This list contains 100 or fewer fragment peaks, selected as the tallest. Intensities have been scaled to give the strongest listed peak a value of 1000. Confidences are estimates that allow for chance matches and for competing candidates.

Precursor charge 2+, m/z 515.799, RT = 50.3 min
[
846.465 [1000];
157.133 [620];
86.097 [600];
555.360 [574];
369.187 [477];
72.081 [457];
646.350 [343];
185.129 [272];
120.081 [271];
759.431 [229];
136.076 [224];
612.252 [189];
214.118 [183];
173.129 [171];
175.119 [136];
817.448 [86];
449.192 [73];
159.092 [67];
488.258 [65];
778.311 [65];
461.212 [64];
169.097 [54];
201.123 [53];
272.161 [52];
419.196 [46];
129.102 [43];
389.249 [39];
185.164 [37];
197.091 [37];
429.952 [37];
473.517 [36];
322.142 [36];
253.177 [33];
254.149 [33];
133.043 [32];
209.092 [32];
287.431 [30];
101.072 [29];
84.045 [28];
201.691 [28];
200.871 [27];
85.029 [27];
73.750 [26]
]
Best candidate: ALSLEQLTR (95%)
Modified residues: none | Theoretical neutral mass: 1029.5819 Da | Intensity explained: 52% | Cleavages seen: 5 of 8 | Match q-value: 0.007 | Precursor neutral mass: 1029.583 Da | Order not fixed by the main ion series: A1-L2, E5-Q6, L7-T8
Peak labels: 84.045: immonium E-H2O; 86.097: immonium L/I; 101.072: immonium Q; 157.133: a2+; 173.129: internal-LS-CO; 175.119: y1+; 185.129: b2+; 201.123: internal-LS; 254.149: b3-H2O+; 272.161: b3+; 389.249: y3+; 646.350: y5+; 759.431: y6+; 846.465: y7+

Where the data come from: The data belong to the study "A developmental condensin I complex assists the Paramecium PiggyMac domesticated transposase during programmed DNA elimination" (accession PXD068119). The origin of the sample is Paramecium tetraurelia. Proximity-labelled proteins separated in gel; plugs destained, reduced (DTT), alkylated (IAA), trypsin digested, ZipTip desalted; nano-LC C18 98-min gradient on Q Exactive Plus, positive mode, Top20 HCD DDA. Peptides were produced with trypsin as the protease.